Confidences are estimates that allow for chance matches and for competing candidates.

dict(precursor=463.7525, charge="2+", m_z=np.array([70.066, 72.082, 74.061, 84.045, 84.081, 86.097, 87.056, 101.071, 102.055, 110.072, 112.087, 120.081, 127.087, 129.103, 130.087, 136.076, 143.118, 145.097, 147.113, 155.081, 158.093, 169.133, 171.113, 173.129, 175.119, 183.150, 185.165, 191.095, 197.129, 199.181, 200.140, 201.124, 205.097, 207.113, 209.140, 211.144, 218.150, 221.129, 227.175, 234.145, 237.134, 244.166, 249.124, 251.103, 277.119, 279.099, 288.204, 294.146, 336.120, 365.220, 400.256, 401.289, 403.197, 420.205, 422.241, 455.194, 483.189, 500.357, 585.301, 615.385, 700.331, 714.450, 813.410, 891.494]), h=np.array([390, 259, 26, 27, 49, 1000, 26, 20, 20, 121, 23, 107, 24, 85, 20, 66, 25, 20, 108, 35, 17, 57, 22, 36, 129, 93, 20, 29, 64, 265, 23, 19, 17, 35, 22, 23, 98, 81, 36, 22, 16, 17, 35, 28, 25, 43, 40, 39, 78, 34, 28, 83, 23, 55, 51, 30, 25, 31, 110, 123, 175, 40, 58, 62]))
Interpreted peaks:
147.113 y1
218.150 y2
365.220 y3
422.241 y4
585.301 y5
700.331 y6
813.410 y7
227.175 b2
129.103 y1-H2O
130.087 y1-NH3
200.140 y2-H2O
201.124 y2-NH3
199.181 a2
205.097 int(GF)
251.103 int(DY-CO)
279.099 int(DY)
336.120 int(DYG)
483.189 int(DYGF)
84.081 imm K-NH3
86.097 imm L/I
120.081 imm F
136.076 imm Y
Candidates, best first: {"LLDYGFAK": 0.99}
Modifications: none
Calculated monoisotopic mass: 925.4909 Da
Precursor mass error: -0.5 ppm
Bond coverage: 7 of 7
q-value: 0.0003
Protein match: D-alanyl-D-alanine carboxypeptidase (SRIMR7_00835, A0ABY3YSP0)
Species: Streptomyces rimosus

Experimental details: The sample is from Streptomyces rimosus subsp. rimosus. The protease here was trypsin. Measured on Q Exactive HF. Processing: isotope clusters collapsed and converted to charge 1; other peaks left as measured.